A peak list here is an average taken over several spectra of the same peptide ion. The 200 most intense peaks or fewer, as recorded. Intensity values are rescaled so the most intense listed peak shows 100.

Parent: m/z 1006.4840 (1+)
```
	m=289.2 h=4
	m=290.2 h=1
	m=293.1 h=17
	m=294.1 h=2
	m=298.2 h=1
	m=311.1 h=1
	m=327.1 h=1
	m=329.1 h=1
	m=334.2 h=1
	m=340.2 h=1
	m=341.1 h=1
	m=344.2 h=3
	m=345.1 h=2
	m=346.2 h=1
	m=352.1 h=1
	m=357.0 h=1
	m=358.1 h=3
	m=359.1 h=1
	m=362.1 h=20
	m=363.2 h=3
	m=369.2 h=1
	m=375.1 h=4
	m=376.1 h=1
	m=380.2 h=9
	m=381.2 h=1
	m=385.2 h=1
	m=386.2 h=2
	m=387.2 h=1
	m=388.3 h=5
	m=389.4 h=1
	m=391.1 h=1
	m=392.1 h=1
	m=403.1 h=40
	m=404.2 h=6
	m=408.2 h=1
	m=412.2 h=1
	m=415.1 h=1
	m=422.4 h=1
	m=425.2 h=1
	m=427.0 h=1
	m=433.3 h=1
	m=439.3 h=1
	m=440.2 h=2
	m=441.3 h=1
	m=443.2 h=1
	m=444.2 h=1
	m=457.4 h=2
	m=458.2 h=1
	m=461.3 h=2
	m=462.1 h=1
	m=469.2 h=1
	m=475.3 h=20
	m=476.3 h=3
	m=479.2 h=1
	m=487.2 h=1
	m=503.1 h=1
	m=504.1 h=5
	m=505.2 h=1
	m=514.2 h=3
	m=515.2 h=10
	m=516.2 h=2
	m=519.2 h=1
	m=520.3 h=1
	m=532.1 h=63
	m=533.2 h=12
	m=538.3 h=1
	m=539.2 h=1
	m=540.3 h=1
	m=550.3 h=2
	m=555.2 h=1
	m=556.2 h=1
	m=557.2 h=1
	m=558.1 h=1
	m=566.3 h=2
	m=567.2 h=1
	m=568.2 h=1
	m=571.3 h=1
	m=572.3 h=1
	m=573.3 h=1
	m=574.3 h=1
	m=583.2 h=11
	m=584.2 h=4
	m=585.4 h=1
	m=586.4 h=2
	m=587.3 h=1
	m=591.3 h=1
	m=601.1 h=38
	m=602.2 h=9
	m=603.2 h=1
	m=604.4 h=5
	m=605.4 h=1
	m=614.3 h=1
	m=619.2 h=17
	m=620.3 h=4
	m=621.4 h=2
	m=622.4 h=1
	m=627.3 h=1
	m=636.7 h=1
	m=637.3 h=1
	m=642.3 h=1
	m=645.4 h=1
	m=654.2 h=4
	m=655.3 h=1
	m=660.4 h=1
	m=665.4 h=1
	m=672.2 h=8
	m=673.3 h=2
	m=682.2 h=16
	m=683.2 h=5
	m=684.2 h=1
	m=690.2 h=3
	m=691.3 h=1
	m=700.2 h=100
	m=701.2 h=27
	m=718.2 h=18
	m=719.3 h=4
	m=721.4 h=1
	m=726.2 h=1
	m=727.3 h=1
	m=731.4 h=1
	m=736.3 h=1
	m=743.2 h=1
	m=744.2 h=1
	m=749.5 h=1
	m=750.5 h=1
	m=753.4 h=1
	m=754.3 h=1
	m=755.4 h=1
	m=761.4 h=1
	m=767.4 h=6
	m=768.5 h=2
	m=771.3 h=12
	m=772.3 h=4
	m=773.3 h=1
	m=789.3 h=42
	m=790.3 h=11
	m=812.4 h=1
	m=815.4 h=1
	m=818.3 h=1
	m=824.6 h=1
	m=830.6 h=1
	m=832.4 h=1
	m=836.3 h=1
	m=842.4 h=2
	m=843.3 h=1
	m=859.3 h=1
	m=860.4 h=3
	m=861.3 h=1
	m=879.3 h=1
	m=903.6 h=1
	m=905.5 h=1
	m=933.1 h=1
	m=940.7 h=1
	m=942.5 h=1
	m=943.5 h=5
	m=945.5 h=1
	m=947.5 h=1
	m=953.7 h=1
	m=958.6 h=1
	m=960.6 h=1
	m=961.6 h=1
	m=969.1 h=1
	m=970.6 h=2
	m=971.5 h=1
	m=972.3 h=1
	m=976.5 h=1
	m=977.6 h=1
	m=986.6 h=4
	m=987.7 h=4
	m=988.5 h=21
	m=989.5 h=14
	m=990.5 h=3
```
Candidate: Q(-17.03)QYESVAAK
Probability correct: 0.99
Mods: cyclisation to pyroglutamate on Q1; Molecular formula: C44H67N11O16; Theoretical neutral mass: 1005.4767 Da; Intensity explained: 64%; Source protein: Vimentin (Vim, P31000); Species: Rattus norvegicus
Ions assigned: 475.3 y5, 767.4 y7, 403.1 b3, 532.1 b4, 619.2 b5, 718.2 b6, 789.3 b7, 514.2 b4-18, 601.1 b5-18, 700.2 b6-18, 771.3 b7-18, 375.1 a3, 988.5 precursor-18, 404.2 b3 iso1, 476.3 y5 iso1, 533.2 b4 iso1, 602.2 b5-18 iso1, 620.3 b5 iso1, 701.2 b6-18 iso1, 719.3 b6 iso1, 768.5 y7 iso1, 772.3 b7-18 iso1, 790.3 b7 iso1

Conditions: Sample: Rattus norvegicus. Acquired with CID fragmentation. Fragment masses are of low resolution, good to about 0.5 m/z.